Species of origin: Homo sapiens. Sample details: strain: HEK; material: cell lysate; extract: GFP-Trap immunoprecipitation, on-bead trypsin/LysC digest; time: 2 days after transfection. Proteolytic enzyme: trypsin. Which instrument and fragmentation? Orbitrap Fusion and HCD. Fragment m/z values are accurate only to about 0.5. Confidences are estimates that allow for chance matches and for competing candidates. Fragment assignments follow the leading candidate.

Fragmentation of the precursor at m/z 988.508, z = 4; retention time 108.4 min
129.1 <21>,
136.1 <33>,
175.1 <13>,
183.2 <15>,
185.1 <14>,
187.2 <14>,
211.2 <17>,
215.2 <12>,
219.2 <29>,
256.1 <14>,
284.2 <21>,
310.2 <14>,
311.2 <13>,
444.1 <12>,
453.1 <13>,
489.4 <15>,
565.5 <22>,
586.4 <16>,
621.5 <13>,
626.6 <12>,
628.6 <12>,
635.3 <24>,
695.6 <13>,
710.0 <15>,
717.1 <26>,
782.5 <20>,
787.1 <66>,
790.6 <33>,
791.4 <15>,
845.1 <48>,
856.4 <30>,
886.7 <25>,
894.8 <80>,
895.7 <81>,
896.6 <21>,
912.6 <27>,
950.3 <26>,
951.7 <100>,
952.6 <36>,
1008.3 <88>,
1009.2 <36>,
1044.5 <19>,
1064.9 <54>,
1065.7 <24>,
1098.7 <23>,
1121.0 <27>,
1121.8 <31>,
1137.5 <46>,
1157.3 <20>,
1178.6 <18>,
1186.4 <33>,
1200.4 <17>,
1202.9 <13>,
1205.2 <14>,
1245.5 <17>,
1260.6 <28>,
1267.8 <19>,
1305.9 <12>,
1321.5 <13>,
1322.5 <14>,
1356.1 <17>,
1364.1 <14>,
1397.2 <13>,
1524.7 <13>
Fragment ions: 136.1 [imm. Y], 175.1 [y1], 187.2 [y3++], 219.2 [b2], 444.1 [y4], 489.4 [b5], 565.5 [y10++], 635.3 [b13++], 717.1 [b14++], 787.1 [y15++], 790.6 [b15++], 894.8 [y24+++ or y17++], 912.6 [b17++], 951.7 [y18++], 1008.3 [y19++], 1064.9 [y20++], 1121.0 [y21++ or b32-H2O+++], 1186.4 [y22++], 1260.6 [y23++]
ID: FAAQAAHQGTASQYFMLLLLTDGAVTDVEATREAVVR, strong, 90%
Formula: C174H276N48O55S
Theoretical neutral mass: 3949.9996 Da
Share of listed intensity explained: 44%
Bond coverage: 13 of 36
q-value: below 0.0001
Protein match: Copine-1 (CPNE1, Q99829)
Protein's organism: Homo sapiens
Measured neutral mass: 3950.003 Da
Stretches of unproven order: F1-A2, A3-A5, A6-Q13, M16-L17, L20-D22, G23-D27, V28-E33